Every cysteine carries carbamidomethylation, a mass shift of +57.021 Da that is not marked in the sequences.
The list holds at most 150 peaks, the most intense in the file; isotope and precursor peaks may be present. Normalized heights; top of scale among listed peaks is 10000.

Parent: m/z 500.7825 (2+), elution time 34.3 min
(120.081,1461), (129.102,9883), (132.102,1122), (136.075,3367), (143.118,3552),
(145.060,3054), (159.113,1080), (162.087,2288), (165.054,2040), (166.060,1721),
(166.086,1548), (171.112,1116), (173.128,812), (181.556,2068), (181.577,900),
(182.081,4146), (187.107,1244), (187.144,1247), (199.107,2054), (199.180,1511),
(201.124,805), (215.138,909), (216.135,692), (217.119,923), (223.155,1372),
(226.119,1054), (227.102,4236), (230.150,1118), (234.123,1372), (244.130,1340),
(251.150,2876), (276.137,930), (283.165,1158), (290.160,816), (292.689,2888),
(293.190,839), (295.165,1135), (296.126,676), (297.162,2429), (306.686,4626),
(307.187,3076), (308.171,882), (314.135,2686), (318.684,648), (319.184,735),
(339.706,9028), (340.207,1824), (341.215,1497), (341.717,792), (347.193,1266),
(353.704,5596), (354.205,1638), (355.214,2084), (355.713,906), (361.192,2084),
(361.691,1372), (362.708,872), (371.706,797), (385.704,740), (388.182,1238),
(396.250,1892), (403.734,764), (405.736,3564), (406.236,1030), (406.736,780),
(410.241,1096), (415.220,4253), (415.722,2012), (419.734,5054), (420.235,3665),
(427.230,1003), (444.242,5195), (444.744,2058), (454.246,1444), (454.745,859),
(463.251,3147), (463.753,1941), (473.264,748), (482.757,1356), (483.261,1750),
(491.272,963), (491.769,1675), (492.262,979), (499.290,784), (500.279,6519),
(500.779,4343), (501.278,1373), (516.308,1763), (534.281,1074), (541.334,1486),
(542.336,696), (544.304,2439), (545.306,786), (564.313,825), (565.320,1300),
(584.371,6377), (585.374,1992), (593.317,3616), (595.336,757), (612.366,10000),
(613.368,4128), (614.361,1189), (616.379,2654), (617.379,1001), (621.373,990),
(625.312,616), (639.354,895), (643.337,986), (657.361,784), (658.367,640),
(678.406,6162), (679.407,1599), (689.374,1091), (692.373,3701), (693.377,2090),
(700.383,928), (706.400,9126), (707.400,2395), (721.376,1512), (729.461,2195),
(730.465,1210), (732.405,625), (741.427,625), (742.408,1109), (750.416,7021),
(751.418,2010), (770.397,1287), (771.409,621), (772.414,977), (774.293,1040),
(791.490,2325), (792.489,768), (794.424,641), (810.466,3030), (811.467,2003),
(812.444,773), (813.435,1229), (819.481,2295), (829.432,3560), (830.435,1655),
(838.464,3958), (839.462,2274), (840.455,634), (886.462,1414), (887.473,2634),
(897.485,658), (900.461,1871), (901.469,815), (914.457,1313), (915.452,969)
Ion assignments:
182.081	y1
295.165	y2
621.373	y5
750.416	y6
887.473	y7
444.242	y7++
251.150	b2
593.317	b5
297.162	b5++
706.400	b6
353.704	b6++
819.481	b7
410.241	b7++
732.405	y6-H2O
689.374	b6-NH3
223.155	a2
565.320	a5
678.406	a6
791.490	a7
500.779	precursor++
136.075	imm. Y
354.205	b6++ 13C
444.744	y7++ 13C
501.278	precursor++ 13C
679.407	a6 13C
707.400	b6 13C
751.418	y6 13C
792.489	a7 13C
Matches:
* LHERGIIY (high)
Chemical formula: C46H73N13O12
Calculated mass: 999.5502 Da
Precursor mass error: +0.3 ppm
Intensity explained: 26%
Bonds covered: 6 of 7
Precursor neutral mass: 999.550 Da

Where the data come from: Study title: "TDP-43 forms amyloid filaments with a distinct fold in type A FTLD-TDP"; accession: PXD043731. This sample is of Homo sapiens origin. Peptides were generated by digestion with chymotrypsin. Instrument: Orbitrap Eclipse, HCD.